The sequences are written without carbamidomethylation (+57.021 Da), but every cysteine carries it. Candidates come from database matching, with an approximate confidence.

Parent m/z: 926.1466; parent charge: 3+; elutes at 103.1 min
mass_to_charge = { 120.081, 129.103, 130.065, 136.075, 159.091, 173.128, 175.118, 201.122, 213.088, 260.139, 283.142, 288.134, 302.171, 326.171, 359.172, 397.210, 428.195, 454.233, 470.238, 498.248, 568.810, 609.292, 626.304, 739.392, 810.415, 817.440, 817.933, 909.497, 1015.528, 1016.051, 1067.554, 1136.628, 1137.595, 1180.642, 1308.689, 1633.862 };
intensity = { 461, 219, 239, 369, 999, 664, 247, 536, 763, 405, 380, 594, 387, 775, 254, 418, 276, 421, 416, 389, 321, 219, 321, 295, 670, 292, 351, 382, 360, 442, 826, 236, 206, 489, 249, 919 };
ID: SITWASTPDLAPDLQISAVALQHEGR, 99%
Elemental formula: C122H194N34O40 | Theoretical neutral mass: 2775.4192 Da | Error: -0.4 ppm | Intensity explained: 74% | Bond coverage: 13 of 25 | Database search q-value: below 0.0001 | Protein: Cell surface glycoprotein CD200 receptor 1 (Cd200r1, Q9ES58) | Position in protein: 101-126 | Protein's organism: Rattus norvegicus | Measured neutral mass: 2775.418 Da | Order not shown by the fragments: S1-I2, W4-T7, P8-A11, P12-L14, S17-A18, H23-G25
Identified fragments: Imm-W (159.09) | a2 (173.13) | y1 (175.12) | b2 (201.12) | internal PD (213.09) | internal TW-CO (260.14) | internal TW (288.13) | b3 (302.17) | internal PDL (326.17) | internal TWA (359.17) | internal PDLA (397.21) | b4-H2O (470.24) | y4 (498.25) | y5 (626.30) | y6 (739.39) | y7 (810.42) | y15++ (817.44) | y8 (909.50) | y19++ (1015.53) | y10 (1067.55) | y11 (1180.64) | y12 (1308.69) | y15 (1633.86)

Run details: Sample origin: Rattus norvegicus. Proteolysis was carried out with trypsin. Instrument used: Q Exactive.